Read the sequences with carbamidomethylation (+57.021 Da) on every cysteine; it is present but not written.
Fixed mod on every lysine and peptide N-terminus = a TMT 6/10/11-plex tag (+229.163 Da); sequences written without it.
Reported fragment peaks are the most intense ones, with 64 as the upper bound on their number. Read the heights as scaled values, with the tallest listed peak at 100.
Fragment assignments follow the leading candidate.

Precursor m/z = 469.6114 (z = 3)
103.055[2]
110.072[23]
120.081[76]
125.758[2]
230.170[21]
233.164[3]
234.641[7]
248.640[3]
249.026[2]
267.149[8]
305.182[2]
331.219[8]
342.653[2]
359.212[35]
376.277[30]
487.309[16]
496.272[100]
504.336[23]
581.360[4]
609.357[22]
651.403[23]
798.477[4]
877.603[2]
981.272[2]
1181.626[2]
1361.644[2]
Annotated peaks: y1 at 376.28; y2 at 504.34; y3 at 651.40; y4 at 798.48; b1 at 359.21; b2 at 496.27; b2 2+ at 248.64; b3 at 609.36; b3 2+ at 305.18; y2-NH3 at 487.31; a1 at 331.22; a3 at 581.36; H immonium at 110.07; F immonium at 120.08; tag ion at 230.17
Candidate peptides:
#1 EHLFFQK: 0.99
Modified residues: only the fixed ones; Formula: C62[13C]8H105N13[15N]2O15; Monoisotopic mass: 1405.8124 Da; Share of listed intensity explained: 92%; Species: Homo sapiens; Precursor neutral mass: 1405.812 Da; Residues the ladder does not order: none

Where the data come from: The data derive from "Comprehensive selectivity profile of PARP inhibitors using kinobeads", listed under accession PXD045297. Origin (species): Homo sapiens. Sample details: material: lysate mix of HEK293, K-562, HepG2 cells and placenta; method: kinobeads pull-down, TMT labelled. Enzymatic digestion was performed using trypsin.